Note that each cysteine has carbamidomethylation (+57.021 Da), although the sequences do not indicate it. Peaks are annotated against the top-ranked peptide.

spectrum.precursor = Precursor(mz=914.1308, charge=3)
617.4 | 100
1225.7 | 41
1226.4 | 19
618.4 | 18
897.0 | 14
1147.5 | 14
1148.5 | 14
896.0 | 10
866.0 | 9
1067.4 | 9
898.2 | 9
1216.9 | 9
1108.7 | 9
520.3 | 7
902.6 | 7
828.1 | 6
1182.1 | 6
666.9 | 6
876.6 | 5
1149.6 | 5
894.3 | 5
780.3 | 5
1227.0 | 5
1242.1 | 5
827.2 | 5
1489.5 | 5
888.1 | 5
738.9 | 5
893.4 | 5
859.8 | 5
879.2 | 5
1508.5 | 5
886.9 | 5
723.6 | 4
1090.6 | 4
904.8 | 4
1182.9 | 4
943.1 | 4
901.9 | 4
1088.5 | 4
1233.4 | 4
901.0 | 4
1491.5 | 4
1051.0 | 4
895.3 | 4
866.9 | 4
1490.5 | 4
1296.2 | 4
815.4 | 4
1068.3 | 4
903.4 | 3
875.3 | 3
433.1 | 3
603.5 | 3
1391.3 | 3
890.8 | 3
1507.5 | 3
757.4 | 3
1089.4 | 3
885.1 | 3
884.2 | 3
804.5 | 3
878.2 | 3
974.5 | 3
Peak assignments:
y11++ 617.4
y12++ 666.9
y13++ 723.6
y15++ 815.4
y16++ 866.0
b7-H2O+ 893.4
y8+ 902.6
y20++ 1067.4
Peptide: EEWYSDTVTAILVPPHIDSAEIVR (probable)
PTMs: none | Calculated monoisotopic mass: 2739.3756 Da | Precursor mass error: -1.8 ppm | Matched intensity: 29% | Backbone bonds with an ion: 7 of 23 | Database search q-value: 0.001 | Stretches of unproven order: E1-Y4, S5-V8, A10-I11, P14-H16, I17-R24

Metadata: The peptides come from proteins digested with trypsin. The experiment used CID for fragmentation. MS2 resolution: low (0.5 m/z tolerance).